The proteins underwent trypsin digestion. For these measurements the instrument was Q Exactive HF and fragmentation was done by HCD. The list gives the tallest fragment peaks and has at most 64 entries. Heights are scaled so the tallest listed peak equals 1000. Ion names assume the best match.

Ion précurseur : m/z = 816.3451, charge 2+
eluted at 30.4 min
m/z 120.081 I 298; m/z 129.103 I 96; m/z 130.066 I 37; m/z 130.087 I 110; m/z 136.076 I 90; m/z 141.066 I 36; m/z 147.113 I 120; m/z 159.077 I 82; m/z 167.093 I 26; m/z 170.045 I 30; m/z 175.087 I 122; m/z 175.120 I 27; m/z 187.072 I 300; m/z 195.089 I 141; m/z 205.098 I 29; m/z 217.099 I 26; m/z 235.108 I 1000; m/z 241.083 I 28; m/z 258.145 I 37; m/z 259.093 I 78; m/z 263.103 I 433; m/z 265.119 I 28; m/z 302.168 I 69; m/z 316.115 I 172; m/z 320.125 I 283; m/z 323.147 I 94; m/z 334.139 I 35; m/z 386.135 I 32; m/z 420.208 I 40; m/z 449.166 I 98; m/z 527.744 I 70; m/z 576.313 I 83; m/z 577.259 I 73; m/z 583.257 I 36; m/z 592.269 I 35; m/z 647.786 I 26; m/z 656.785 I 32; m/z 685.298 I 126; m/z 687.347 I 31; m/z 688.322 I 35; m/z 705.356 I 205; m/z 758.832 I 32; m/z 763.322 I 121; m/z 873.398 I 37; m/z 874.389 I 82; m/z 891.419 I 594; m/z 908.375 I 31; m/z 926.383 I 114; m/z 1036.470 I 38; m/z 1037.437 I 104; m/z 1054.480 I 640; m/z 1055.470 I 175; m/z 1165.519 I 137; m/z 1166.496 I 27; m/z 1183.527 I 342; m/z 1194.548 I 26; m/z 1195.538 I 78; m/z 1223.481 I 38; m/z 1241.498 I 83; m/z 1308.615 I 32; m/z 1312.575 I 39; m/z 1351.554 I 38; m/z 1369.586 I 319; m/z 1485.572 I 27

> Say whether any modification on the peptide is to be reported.
None.

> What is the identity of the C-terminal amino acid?
Lysine, symbol K.

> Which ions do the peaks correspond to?
147.113 is y1 +K | 420.208 is y4 +GSE | 576.313 is y5 +R | 705.356 is y6 +E | 891.419 is y8 +GE | 1054.480 is y9 +Y | 527.744 is y9^2 | 1183.527 is y10 +E | 592.269 is y10^2 | 1312.575 is y11 +E | 656.785 is y11^2 | 1369.586 is y12 +G | 685.298 is y12^2 | 758.832 is y13^2 +F | 263.103 is b2 +DF | 320.125 is b3 +G | 449.166 is b4 +E | 1485.572 is b13 | 129.103 is y1-H2O | 130.087 is y1-NH3 | 258.145 is y2-H2O | 687.347 is y6-H2O | 688.322 is y6-NH3 | 873.398 is y8-H2O | 874.389 is y8-NH3 | 1036.470 is y9-H2O | 1165.519 is y10-H2O | 1166.496 is y10-NH3 | 583.257 is y10-H2O^2 | 647.786 is y11-H2O^2 | 235.108 is a2 | 159.077 is int GE-CO | 187.072 is int GE | 205.098 is int FG | 241.083 is int EE-H2O | 259.093 is int EE | 316.115 is int GEE | 334.139 is int FGE | 120.081 is immonium F | 136.076 is immonium Y

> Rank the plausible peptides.
DFGEEYGEERGSEK (confidence 0.99)